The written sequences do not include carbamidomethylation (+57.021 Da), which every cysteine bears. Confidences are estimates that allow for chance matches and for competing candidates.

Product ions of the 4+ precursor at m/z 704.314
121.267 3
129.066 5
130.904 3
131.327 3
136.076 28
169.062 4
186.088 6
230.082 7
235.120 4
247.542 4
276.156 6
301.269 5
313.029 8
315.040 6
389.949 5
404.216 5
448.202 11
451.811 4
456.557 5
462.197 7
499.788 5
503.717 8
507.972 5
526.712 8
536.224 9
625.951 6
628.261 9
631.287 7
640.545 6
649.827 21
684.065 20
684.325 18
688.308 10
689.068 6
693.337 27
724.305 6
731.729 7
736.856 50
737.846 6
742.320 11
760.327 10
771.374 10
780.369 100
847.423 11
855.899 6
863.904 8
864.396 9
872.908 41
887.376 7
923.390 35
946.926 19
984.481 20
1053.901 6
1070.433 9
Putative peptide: SSPHSTYYM(ox)GQSSSGGSIHSNLEQEK (confidence 90%)
Mods: oxidation on M9
Chemical formula: C116H176N34O46S
Bond coverage: 11 of 25
Neutral mass: 2813.227 Da
Order not fixed by the main ion series: S1-Y7, G10-Q11, G15-I18, S20-E23, E25-K26
Ions assigned: 136.076 = immonium Y; 186.088 = int. GQ; 235.120 = int. PH; 276.156 = y2; 404.216 = y3; 462.197 = b8++; 526.712 = b9-H2O++; 628.261 = b11++; 631.287 = y18+++; 649.827 = y12++; 684.325 = y13-H2O++; 693.337 = y13++; 736.856 = y14++; 742.320 = b7-H2O; 760.327 = b7; 771.374 = y15-H2O++; 780.369 = y15++; 847.423 = y7; 863.904 = y17-H2O++; 864.396 = y17-NH3++; 872.908 = y17++; 923.390 = b8; 984.481 = y8; 1070.433 = b9

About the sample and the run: The sample material stems from Homo sapiens. Digestion enzyme: trypsin. The technique used to fragment the peptides was HCD.